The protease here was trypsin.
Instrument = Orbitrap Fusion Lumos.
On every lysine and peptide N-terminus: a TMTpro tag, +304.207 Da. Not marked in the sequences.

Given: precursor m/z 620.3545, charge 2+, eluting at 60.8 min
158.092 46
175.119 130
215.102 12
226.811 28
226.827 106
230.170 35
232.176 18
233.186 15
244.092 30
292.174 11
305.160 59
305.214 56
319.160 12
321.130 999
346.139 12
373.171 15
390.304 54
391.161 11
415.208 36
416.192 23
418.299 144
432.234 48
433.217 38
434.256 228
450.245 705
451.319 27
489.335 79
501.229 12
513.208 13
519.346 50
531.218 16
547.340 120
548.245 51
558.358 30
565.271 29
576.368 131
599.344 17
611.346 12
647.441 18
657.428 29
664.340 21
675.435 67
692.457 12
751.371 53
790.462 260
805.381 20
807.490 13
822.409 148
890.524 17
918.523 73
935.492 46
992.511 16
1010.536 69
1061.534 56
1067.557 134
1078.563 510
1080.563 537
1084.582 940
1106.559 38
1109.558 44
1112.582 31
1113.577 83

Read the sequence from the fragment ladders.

From precursor m/z 620.3545 and charge 2+, the neutral mass comes to 1238.694 Da.

y ions: C-terminus first, starting mass water plus a proton (19.018):
y1 175.119: +156.101 = R
y3 450.245: +275.126 = a gap that may be F + Q (this step gives no order)
y4 565.271: +115.026 = D
y5 664.340: +99.069 = V
y6 751.371: +87.031 = S
y7 822.409: +71.038 = A
MH+ minus the last y ion: 417.29 = L/I with the terminal +304.21

b series, read from the N-terminus, starting from a proton (1.007):
b1 418.299: +417.292 = L/I with the terminal +304.21
b2 489.335: +71.036 = A
b3 576.368: +87.033 = S
b4 675.435: +99.067 = V
b5 790.462: +115.027 = D
b6 918.523: +128.061 = Q
Subtracting water and the last b ion from MH+: 303.17 = a gap that may be F + R (this step gives no order)

Between the cleavages of b 918.523 and y 175.119, by the precursor mass: 147.07 = F

Peptide: LASVDQFR | calculated mass: 1238.694 Da. The mass differences alone cannot distinguish L from I.

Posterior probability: 0.99
Marked peaks:
450.245	y3
790.462	b5
822.409	y7
418.299	b1
576.368	b3
175.119	y1
489.335	b2
918.523	b6
675.435	b4
305.160	y2-NH3
305.214	cleaved tag
390.304	a1
751.371	y6
548.245	y4-NH3
432.234	y3-H2O
158.092	y1-NH3
433.217	y3-NH3
558.358	b3-H2O
657.428	b4-H2O
565.271	y4
664.340	y5
805.381	y7-NH3
647.441	a4
890.524	a6
373.171	internal-ASVD
611.346	precursor-H2O++
391.161	internal-DQF